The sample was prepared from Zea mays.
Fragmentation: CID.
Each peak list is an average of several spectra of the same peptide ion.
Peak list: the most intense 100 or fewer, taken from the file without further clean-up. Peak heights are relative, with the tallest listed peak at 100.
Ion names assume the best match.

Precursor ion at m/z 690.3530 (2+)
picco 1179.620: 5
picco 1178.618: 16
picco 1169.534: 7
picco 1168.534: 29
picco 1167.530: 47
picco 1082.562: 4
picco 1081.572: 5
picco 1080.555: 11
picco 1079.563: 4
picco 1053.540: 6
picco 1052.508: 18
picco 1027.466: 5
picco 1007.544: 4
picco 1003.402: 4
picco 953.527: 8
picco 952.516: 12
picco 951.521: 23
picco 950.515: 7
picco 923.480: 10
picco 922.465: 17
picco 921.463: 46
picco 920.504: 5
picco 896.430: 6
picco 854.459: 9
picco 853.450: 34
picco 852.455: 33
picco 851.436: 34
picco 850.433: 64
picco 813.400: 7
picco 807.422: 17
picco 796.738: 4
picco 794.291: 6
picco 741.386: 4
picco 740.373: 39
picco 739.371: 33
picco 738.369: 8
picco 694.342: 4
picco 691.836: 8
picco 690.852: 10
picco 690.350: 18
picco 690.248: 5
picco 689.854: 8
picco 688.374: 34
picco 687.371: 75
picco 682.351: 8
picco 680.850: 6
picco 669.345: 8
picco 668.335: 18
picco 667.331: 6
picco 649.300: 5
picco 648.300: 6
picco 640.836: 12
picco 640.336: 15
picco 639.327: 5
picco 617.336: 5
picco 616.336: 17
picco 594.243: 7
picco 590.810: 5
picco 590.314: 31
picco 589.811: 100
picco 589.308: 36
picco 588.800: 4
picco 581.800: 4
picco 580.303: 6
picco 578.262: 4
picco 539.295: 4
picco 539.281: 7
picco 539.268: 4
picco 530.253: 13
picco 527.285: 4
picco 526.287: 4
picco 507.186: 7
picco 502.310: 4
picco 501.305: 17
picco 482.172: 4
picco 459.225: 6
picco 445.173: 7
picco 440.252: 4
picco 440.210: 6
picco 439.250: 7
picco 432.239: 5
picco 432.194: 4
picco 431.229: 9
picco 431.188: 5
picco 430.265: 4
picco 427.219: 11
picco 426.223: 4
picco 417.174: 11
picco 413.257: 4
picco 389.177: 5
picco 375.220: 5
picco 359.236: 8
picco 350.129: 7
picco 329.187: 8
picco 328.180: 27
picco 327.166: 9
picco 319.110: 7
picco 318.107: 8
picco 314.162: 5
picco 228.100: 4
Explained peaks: y3 +ALR = 359.236, y4 +A = 430.265, y5 +A = 501.305, y6 +D = 616.336, y7 +A = 687.371, y8 +Y = 850.433, y9 +A = 921.463, y10 +M = 1052.508, y11 +D = 1167.530, b3 +LVD = 328.180, b4 +M = 459.225, b5 +A = 530.253, y4-NH3 = 413.257, a4 = 431.229, prec^2 = 690.350, internal-DMA = 318.107, internal-YAD = 350.129, internal-VDMA = 417.174, b3+i = 329.187, a4+i = 432.239, y5+i = 502.310, y6+i = 617.336, y7+i = 688.374, prec^2+i = 690.852, y8+i = 851.436, y9+i = 922.465, y9+2i = 923.480, y11+i = 1168.534, y11+2i = 1169.534
Peptide call: LVDMAYADAAALR, very high
Mods: none | Chemical formula: C60H98N16O19S | Theoretical neutral mass: 1378.6915 Da